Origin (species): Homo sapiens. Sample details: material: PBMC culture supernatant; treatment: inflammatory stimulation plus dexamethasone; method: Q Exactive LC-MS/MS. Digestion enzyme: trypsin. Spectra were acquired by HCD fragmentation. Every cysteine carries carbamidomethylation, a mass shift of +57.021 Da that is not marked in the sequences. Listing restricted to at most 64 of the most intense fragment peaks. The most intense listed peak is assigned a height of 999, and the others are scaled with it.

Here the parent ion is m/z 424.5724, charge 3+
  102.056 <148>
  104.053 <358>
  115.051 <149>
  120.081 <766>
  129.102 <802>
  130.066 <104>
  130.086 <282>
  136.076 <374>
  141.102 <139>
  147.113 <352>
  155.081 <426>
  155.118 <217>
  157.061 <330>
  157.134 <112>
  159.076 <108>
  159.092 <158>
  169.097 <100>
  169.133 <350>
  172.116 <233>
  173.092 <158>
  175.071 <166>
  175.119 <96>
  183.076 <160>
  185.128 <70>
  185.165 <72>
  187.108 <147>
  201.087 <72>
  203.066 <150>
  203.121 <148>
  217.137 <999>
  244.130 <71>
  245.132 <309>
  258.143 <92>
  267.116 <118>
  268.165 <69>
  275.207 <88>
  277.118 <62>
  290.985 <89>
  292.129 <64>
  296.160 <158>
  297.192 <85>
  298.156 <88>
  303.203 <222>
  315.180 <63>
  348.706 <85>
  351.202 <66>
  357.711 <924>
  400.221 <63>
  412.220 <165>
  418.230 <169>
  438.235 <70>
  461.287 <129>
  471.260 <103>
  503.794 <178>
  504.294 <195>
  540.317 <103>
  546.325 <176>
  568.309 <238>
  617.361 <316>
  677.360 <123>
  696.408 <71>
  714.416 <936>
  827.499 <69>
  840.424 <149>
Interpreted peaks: 147.11 y1 | 303.20 y3 | 418.23 y4 | 546.33 y5 | 617.36 y6 | 714.42 y7 | 357.71 y7(2+) | 827.50 y8 | 201.09 b2 | 129.10 y1-18 | 130.09 y1-17 | 400.22 y4-18 | 696.41 y7-18 | 348.71 y7-18(2+) | 471.26 y9-17(2+) | 183.08 b2-18 | 296.16 b3-18 | 102.06 a1 | 173.09 a2 | 297.19 internal PAK | 412.22 internal PAKD | 568.31 internal PAKDGV | 104.05 imm M
Best hit: EALMIPAKDGVK
Reliability: 0.99
Theoretical neutral mass: 1270.6955 Da
Precursor mass error: -0.1 ppm
Matched intensity: 45%
Source protein: Adenosine deaminase 2 (ADA2, Q9NZK5)
Position in protein: 339-350
Organism: Homo sapiens
Precursor neutral mass: 1270.695 Da
Order taken from the database: E1-A2, L3-M4, G10-V11